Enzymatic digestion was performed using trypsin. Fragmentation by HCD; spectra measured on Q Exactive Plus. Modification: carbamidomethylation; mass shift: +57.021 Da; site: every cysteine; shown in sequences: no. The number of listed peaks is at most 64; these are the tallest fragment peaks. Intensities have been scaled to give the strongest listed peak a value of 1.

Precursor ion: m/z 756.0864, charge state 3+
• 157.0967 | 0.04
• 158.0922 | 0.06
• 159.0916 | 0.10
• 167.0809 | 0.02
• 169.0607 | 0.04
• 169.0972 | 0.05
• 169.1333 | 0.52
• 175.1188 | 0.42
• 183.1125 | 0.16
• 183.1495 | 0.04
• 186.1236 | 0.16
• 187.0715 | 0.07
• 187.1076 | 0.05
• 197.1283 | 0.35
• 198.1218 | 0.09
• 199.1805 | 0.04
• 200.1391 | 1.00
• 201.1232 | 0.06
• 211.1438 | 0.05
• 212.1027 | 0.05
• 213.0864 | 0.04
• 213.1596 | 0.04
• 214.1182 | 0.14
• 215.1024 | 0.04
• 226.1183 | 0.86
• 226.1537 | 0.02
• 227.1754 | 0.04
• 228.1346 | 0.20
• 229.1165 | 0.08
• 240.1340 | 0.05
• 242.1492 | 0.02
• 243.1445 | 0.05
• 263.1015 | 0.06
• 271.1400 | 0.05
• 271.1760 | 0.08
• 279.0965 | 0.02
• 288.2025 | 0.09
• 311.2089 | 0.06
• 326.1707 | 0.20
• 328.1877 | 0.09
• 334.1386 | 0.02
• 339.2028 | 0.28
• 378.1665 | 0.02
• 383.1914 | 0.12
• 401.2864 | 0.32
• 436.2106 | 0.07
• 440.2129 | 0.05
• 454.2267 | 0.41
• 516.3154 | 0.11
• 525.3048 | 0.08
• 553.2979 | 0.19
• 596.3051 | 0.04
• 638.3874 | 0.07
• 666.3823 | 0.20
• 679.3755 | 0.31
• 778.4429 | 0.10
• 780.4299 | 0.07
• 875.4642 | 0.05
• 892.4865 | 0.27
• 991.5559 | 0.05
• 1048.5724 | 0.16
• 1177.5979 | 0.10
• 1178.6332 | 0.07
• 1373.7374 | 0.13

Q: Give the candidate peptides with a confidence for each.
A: NIPQIDVLPVEGVNVYDIIR (very high, 99%)

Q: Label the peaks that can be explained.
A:
175.1188: y(1)
288.2025: y(2)
401.2864: y(3)
516.3154: y(4)
679.3755: y(5)
778.4429: y(6)
892.4865: y(7)
991.5559: y(8)
1048.5724: y(9)
1373.7374: y(12)
228.1346: b(2)
780.4299: b(7)
158.0922: y(1)-NH3
271.1760: y(2)-NH3
875.4642: y(7)-NH3
200.1391: a(2)
157.0967: int(GV)
169.0607: int(EG-H2O)
169.1333: int(PV-CO)
183.1495: int(IP-CO)
186.1236: int(VN-CO)
187.0715: int(EG)
187.1076: int(DV-CO)
197.1283: int(PV)
198.1218: int(PQ-CO)
199.1805: int(II-CO)
201.1232: int(ID-CO)
211.1438: int(IP)
213.1596: int(VL)
214.1182: int(VN)
215.1024: int(DV)
226.1183: int(PQ)
227.1754: int(II)
229.1165: int(ID)
242.1492: int(QI)
271.1400: int(GVN)
279.0965: int(YD)
326.1707: int(PVE)
328.1877: int(IDV)
339.2028: int(IPQ)
378.1665: int(VYD)
383.1914: int(PVEG)
454.2267: int(PQID)
553.2979: int(PQIDV)
596.3051: int(PVEGVN)
666.3823: int(PQIDVL)

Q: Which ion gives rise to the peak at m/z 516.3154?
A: Ion: y(4). m/z: 516.3154. Corresponds to the last 4 residues (DIIR), charge 1+.

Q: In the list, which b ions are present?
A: b2 and b7.

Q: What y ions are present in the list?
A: y1, y2, y3, y4, y5, y6, y7, y8, y9 and y12.

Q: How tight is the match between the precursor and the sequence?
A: m/z (calc) = 756.0862; error = +0.2 ppm.